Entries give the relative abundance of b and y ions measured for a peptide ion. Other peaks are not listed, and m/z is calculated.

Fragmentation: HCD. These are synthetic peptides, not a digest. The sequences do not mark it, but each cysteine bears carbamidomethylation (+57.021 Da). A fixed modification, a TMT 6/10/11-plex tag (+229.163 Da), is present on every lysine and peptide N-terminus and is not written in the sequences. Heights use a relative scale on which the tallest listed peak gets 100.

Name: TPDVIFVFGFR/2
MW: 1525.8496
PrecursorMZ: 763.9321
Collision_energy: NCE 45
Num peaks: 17
175.119 100 y1+
322.187 9 y2+
331.218 60 b1+
379.209 14 y3+
526.277 21 y4+
543.298 80 b3+
625.346 11 y5+
642.366 61 b4+
755.450 43 b5+
772.414 15 y6+
885.498 10 y7+
902.518 18 b6+
984.567 31 y8+
1001.587 3 b7+
1099.594 5 y9+
1196.646 15 y10+
1352.745 2 b10+

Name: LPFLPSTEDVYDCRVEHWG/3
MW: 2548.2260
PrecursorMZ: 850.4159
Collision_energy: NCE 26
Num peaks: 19
262.119 44 y2+
343.254 78 b1+
399.178 36 y3+
472.214 52 y7++
587.375 18 b3+
611.259 21 y9++
660.793 45 y10++
700.460 89 b4+
718.307 14 y11++
925.394 48 y15++
943.420 14 y7+
1011.514 23 b15++
1076.035 100 b16++
1103.997 73 y18++
1144.565 84 b17++
1221.511 33 y9+
1229.661 23 b9+
1328.730 8 b10+
1606.820 15 b12+

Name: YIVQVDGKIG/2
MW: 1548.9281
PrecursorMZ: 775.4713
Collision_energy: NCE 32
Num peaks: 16
393.234 58 b1+
506.318 60 b2+
546.381 9 y3+
603.403 100 y4+
605.386 47 b3+
681.413 61 b8++
718.430 37 y5+
733.445 43 b4+
737.955 53 b9++
817.498 32 y6+
832.513 24 b5+
945.557 45 y7+
947.540 73 b6+
1004.561 10 b7+
1044.625 55 y8+
1157.709 38 y9+

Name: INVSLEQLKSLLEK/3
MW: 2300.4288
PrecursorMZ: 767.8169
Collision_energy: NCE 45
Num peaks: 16
343.254 75 b1+
376.276 88 y1+
457.297 100 b2+
505.318 44 y2+
556.366 38 b3+
588.392 13 y6++
618.402 41 y3+
643.398 64 b4+
731.486 23 y4+
756.482 28 b5+
785.982 9 b10++
818.518 58 y5+
885.524 54 b6+
1013.583 38 b7+
1126.667 22 b8+
1175.776 13 y6+

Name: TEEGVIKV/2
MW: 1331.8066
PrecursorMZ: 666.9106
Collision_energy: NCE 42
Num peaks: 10
331.218 54 b1+
460.260 56 b2+
475.344 100 y2+
588.428 54 y3+
589.303 56 b3+
608.371 24 b7++
646.325 68 b4+
744.518 24 y5+
745.393 84 b5+
858.477 42 b6+

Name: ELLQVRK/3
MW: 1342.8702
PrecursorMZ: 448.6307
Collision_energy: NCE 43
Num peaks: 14
266.692 1 y2++
316.226 4 y3++
359.213 73 b1+
376.276 67 y1+
380.256 3 y4++
436.798 4 y5++
472.297 100 b2+
484.808 5 b6++
493.340 16 y6++
532.377 2 y2+
585.381 53 b3+
713.440 24 b4+
759.504 3 y4+
812.508 6 b5+

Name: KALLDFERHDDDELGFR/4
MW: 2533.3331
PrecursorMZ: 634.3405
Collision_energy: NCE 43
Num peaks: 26
175.119 100 y1+
294.218 26 b1++
322.187 8 y2+
329.736 22 b2++
379.209 9 y3+
386.278 26 b3++
442.820 6 b4++
477.962 6 b8+++
492.293 25 y4+
500.334 72 b5++
552.241 7 y9++
561.991 13 b10+++
573.868 9 b6++
587.428 9 b1+
600.333 9 b11+++
621.336 43 y5+
630.292 5 y10++
638.389 14 b7++
638.676 23 b12+++
681.690 12 b13+++
736.362 29 y6+
768.347 15 y12++
851.389 21 y7+
966.416 15 y8+
1022.031 7 b13++
1103.475 10 y9+

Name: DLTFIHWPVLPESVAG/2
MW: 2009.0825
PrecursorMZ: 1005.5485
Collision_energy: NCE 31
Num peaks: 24
147.076 3 y2+
333.177 5 y4+
345.197 14 b1+
458.281 7 b2+
559.272 88 y6+
620.340 51 b8++
669.874 83 b9++
672.356 17 y7+
706.397 38 b4+
726.416 68 b10++
774.942 1 b11++
819.481 80 b5+
839.464 13 b12++
868.477 23 y9+
882.980 11 b13++
932.514 8 b14++
956.540 100 b6+
968.033 9 b15++
1054.557 8 y10+
1142.620 47 b7+
1191.616 2 y11+
1239.672 3 b8+
1338.741 9 b9+
1451.825 14 b10+

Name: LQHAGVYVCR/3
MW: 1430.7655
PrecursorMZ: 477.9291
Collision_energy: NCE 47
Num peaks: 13
175.119 18 y1+
304.690 21 b3++
335.150 8 y2+
340.208 5 b4++
343.254 65 b1+
368.719 8 b5++
434.218 8 y3+
471.313 100 b2+
597.281 11 y4+
608.372 5 b3+
696.350 2 y5+
753.371 11 y6+
824.408 6 y7+

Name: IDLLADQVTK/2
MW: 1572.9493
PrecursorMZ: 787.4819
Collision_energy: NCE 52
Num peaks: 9
343.254 17 b1+
376.276 13 y1+
458.281 100 b2+
477.323 7 y2+
571.365 15 b3+
576.392 1 y3+
684.449 5 b4+
755.486 2 b5+
870.513 4 b6+